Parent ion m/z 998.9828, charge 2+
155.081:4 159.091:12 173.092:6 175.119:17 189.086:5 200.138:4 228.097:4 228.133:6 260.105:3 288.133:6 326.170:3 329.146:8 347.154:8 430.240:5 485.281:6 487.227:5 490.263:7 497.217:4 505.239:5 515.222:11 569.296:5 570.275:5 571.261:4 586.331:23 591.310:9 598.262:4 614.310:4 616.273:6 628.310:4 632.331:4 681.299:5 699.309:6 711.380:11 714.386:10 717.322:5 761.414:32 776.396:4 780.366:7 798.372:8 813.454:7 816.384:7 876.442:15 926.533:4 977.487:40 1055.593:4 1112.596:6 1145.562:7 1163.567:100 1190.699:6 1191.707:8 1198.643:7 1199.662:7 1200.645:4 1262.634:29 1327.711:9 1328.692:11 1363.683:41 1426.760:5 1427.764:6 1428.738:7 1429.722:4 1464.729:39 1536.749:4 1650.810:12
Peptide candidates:
  STGTWTTVWTDGLTSLDR	99%
Mods: none
Chemical formula: C87H133N23O31
Precursor error: -1.4 ppm
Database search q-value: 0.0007
Cleavage: one end was not made by the enzyme
Order not fixed by the main ion series: S1-T2, G3-T4, G12-L13, S15-D17
Peak identities: 1163.57 -> y10, 1363.68 -> y12, 977.49 -> y9, 1464.73 -> y13, 761.41 -> y7, 1262.63 -> y11, 175.12 -> y1, 876.44 -> y8, 159.09 -> Imm-W, 1650.81 -> y14, 515.22 -> b5-H2O, 591.31 -> y5, 329.15 -> b4-H2O, 347.15 -> b4, 816.38 -> b8-H2O, 490.26 -> y4, 1145.56 -> y10-H2O, 616.27 -> b6-H2O, 288.13 -> int(TW), 717.32 -> b7-H2O, 189.09 -> b2, 228.10 -> b3-H2O

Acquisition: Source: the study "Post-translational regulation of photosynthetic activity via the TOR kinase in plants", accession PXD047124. This one is from Nicotiana benthamiana. The sample: material: leaf; treatment: AZD-8055 (TOR inhibitor); dose: 10 µM. The digesting enzyme was trypsin. Spectra were acquired by HCD fragmentation; the instrument was Q Exactive.